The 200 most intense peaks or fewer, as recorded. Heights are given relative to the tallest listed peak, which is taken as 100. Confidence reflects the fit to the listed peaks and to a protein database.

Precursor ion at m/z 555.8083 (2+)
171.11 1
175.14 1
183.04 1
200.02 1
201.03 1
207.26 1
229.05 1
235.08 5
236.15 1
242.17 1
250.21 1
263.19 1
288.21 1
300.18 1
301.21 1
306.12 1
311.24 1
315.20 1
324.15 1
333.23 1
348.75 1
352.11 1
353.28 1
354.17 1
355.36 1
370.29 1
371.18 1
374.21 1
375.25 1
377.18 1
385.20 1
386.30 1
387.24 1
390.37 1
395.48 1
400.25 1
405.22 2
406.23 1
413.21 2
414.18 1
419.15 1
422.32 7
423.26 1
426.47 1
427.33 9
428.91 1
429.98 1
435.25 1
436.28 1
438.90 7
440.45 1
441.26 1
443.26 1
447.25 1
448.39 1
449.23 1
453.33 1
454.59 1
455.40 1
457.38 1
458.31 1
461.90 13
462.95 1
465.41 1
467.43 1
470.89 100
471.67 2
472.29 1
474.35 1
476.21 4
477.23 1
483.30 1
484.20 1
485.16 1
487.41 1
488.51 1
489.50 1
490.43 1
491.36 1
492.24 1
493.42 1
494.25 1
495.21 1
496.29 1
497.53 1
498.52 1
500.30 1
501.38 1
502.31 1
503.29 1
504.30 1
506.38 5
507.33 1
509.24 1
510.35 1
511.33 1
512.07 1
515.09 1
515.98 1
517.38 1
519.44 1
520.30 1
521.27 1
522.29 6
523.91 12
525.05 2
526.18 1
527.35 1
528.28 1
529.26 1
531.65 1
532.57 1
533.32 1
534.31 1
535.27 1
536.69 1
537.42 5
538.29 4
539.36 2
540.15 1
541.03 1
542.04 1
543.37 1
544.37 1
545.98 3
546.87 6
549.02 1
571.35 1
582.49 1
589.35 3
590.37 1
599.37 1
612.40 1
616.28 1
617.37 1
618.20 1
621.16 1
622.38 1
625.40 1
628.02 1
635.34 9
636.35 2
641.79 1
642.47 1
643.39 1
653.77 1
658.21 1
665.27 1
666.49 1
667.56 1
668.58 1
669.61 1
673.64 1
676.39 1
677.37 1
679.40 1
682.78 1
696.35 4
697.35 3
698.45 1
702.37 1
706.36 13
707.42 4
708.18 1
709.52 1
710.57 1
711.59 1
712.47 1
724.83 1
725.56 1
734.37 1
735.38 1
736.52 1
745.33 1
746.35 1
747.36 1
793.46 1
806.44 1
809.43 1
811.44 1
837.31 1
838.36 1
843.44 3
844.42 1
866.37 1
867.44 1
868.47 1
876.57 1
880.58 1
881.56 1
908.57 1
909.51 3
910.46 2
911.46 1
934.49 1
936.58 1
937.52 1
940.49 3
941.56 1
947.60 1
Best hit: VAPHALSM[+15.9949]LR (confident)
Chemical formula: C48H83N15O13S
Calculated mass: 1109.6015 Da
Error: +0.4 ppm
Intensity explained: 54%
Backbone bonds with an ion: 6 of 9
Stretches of unproven order: S7-R10
Assigned peaks: 422.32 is y7²⁺ | 461.90 is y8-H2O²⁺ | 470.89 is y8²⁺ | 476.21 is b5 | 477.23 is b5 13C | 506.38 is y9²⁺ | 522.29 is y4 | 546.87 is p-H2O²⁺ | 589.35 is b6 | 590.37 is b6 13C | 635.34 is y5 | 636.35 is y5 13C | 706.36 is y6 | 707.42 is y6 13C | 843.44 is y7 | 844.42 is y7 13C | 940.49 is y8 | 941.56 is y8 13C

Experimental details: The sample originates from Mycobacterium tuberculosis variant bovis BCG. The sample: strain: BCG; material: membrane vesicles; extract: SDS-PAGE in-gel tryptic digest. The enzyme used for digestion was trypsin. Instrument used: LTQ Orbitrap Velos Pro. Low-resolution MS/MS; allow 0.5 m/z on fragment masses.